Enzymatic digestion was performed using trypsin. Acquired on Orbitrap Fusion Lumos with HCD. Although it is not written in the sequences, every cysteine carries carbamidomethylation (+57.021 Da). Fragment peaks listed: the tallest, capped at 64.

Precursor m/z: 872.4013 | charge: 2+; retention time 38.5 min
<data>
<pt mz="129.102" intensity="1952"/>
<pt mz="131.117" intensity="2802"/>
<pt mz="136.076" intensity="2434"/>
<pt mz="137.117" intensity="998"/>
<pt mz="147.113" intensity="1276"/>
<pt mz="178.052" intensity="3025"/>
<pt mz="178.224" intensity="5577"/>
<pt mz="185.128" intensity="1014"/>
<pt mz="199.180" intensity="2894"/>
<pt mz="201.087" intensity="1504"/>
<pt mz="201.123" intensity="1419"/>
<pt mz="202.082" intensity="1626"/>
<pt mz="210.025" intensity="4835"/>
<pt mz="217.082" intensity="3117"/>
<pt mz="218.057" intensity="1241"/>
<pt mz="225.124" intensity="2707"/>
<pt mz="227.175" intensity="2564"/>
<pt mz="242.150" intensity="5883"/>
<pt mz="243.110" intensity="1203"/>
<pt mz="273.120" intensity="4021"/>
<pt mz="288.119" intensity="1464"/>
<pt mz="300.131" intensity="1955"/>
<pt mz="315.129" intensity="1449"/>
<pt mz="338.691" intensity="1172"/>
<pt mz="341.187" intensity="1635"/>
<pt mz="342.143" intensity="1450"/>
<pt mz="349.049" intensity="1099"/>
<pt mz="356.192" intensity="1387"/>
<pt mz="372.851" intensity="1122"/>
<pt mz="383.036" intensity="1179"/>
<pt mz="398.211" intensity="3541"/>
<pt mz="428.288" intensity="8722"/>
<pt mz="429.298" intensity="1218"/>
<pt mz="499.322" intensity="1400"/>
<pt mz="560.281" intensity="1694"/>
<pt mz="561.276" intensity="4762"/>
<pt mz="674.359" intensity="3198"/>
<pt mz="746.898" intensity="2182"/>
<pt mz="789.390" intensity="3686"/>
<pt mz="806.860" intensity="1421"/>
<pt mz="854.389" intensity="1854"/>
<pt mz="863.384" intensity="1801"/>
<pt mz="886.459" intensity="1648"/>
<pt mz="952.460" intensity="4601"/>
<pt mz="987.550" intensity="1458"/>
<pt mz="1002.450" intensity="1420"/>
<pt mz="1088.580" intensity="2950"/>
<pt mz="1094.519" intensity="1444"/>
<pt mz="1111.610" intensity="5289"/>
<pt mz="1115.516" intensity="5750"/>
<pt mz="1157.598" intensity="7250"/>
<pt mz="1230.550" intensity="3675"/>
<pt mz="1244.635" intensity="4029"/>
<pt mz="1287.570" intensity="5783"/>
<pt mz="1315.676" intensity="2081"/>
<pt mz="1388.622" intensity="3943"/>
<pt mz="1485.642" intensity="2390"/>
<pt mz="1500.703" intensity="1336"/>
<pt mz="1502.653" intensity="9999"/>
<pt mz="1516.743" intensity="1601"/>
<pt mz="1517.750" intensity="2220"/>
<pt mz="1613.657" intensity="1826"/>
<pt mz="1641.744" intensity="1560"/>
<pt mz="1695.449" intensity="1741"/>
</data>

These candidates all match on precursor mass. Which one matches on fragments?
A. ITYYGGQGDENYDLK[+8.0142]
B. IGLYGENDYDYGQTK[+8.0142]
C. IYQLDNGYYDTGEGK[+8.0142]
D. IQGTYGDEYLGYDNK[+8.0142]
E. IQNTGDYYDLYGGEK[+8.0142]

Answer: E
Matches among the b and y ions: 1 for A, 0 for B, 2 for C, 2 for D and 13 for E.

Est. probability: 99%
Fragment matches:
y13 1502.653
b2 242.150
y11 1287.570
y9 1115.516
y5 561.276
y8 952.460
internal-NTG 273.120
y12 1388.622
y7 789.390
y10 1230.550
y4 398.211
y6 674.359
b2-NH3 225.124
imm(Y) 136.076
y13-NH3 1485.642
y14-NH3 1613.657
prec-H2O++ 863.384
y3 341.187
y14-H2O++ 806.860
b3 356.192
internal-QN 243.110
y1-H2O 137.117